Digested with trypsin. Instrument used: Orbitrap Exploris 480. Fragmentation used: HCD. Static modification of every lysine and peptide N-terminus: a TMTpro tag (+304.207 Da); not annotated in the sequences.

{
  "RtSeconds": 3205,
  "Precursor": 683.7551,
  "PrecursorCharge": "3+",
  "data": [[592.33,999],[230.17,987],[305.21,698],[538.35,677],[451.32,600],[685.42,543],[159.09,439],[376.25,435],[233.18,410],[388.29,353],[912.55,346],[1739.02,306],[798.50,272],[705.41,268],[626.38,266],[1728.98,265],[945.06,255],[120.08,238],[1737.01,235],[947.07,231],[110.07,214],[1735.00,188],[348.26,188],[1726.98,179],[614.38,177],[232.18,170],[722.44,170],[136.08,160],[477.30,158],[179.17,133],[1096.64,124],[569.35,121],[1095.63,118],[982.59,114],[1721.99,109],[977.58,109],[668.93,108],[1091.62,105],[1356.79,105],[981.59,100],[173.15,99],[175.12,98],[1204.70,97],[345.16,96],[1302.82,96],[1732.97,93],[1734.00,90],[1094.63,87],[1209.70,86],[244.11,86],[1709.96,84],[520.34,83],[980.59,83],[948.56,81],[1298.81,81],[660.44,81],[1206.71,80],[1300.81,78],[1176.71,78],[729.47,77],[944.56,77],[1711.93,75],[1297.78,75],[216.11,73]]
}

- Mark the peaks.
  imm(F): 120.08
tag ion: 305.21
a1: 348.26
b1: 376.25
y1: 451.32
b2: 477.30
y2-H2O: 520.34
y2: 538.35
b5++: 569.35
b3: 592.33
b6++: 626.38
internal-LKN: 660.44
y3: 685.42
b4: 705.41
y7++: 729.47
y4: 798.50
y5: 912.55

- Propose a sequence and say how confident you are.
  1) ATDLKNLFSK: almost certain

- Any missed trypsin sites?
  Cleavage was missed after K5, for a total of 1.

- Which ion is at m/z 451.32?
  mz=451.32; ion=y1; description=the last residue (K), charge 1+

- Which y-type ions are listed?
  y1, y2, y3, y4, y5 and y7.

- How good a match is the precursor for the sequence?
  The calculated m/z is 683.7557, so the error is -0.8 ppm.